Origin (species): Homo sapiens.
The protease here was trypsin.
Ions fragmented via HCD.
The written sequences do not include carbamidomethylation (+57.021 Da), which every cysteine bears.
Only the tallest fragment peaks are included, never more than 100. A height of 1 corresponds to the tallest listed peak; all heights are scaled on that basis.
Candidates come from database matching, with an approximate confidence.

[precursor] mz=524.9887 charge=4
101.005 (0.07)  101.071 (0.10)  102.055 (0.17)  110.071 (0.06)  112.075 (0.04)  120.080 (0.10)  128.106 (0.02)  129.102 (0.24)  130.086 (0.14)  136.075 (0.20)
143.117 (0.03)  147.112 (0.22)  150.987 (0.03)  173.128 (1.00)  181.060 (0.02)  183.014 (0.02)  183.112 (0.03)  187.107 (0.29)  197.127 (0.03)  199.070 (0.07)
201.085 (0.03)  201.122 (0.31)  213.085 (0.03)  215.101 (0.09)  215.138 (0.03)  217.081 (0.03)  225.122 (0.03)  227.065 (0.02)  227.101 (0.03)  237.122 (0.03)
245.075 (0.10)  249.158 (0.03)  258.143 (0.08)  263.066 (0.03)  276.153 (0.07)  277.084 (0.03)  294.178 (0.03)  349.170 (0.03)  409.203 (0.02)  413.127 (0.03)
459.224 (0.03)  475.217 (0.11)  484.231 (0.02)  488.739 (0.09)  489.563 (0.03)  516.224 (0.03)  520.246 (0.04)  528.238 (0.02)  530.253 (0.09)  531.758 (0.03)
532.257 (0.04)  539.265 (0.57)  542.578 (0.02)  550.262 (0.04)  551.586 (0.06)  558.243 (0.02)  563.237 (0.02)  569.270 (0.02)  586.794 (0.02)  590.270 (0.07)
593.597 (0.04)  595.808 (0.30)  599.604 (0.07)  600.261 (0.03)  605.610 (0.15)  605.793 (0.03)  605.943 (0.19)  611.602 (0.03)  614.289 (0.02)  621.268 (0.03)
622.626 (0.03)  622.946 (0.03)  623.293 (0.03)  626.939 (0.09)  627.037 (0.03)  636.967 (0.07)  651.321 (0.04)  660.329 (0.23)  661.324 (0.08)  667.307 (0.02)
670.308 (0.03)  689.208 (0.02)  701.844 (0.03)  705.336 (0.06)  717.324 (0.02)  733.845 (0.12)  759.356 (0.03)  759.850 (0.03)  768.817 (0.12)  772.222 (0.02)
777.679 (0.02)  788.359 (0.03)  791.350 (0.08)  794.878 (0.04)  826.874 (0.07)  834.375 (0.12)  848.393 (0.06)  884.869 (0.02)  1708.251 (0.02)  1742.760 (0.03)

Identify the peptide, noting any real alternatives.
TVEDADM(+15.99)ELTSRDEGERK (fairly confident)

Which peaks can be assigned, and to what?
a2 = 173.128, y9++ = 539.265, b2 = 201.122, y10++ = 595.808, y1-H2O = 129.102, y11++ = 660.329, y1 = 147.112, imm E = 102.055, y1-NH3 = 130.086, y12++ = 733.845, internal ED = 245.075, y8++ = 488.739, y9-H2O++ = 530.253, y13++ = 791.350, y14++ = 826.874, y14+++ = 551.586, y11-H2O++ = 651.321, y14-CH4SO++ = 794.878, y12+++ = 489.563, internal ED-CO = 217.081, internal M(+15.99)E = 277.084, internal LT-H2O = 197.127, y12-CH4SO++ = 701.844, b5 = 516.224, internal DM(+15.99) = 263.066, b2-H2O = 183.112, internal LT = 215.138, y13-CH4SO++ = 759.356, y10-H2O++ = 586.794, internal ED-H2O = 227.065